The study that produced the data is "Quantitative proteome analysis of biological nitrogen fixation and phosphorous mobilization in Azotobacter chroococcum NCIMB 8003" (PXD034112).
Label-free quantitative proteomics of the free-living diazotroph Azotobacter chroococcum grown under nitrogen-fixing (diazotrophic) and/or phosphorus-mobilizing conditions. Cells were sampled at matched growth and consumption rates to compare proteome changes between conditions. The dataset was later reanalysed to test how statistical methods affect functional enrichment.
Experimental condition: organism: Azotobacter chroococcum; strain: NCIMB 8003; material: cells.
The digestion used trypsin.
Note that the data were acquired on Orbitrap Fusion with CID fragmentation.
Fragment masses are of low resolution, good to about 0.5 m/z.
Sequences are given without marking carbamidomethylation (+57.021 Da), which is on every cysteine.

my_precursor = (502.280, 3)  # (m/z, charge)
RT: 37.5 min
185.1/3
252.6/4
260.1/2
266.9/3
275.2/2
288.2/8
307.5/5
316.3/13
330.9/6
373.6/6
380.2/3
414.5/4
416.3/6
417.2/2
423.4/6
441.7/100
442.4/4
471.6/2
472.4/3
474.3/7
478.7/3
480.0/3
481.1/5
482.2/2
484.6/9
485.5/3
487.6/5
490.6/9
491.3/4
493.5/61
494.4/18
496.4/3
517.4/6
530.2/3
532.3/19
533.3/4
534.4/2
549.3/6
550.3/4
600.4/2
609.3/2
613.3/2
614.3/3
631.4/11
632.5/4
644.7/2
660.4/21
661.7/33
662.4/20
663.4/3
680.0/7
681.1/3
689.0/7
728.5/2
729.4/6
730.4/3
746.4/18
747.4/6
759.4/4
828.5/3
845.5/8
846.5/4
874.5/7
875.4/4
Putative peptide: RMPFQVDNTLRK
Conf.: firm
Close rivals: none close
Modified residues: none | Formula: C65H109N21O18S | Share of listed intensity explained: 29% | Precursor neutral mass: 1503.818 Da | Residues whose order the peaks leave open: R1-M2, P3-F4, L10-K12
Annotated peaks: y3 +LRK = 416.3, y4 +T = 517.4, y5 +N = 631.4, y5++ = 316.3, y6 +D = 746.4, y7 +V = 845.5, y7++ = 423.4, y10++ +PFQ = 609.3, b2 +RM = 288.2, b4 +PF = 532.3, b5 +Q = 660.4, b6 +V = 759.4, b6++ = 380.2, b7 +D = 874.5, y5-H2O = 613.3, y3 13C = 417.2, b4 13C = 533.3, y5 13C = 632.5, y6 13C = 747.4, y7 13C = 846.5, b7 13C = 875.4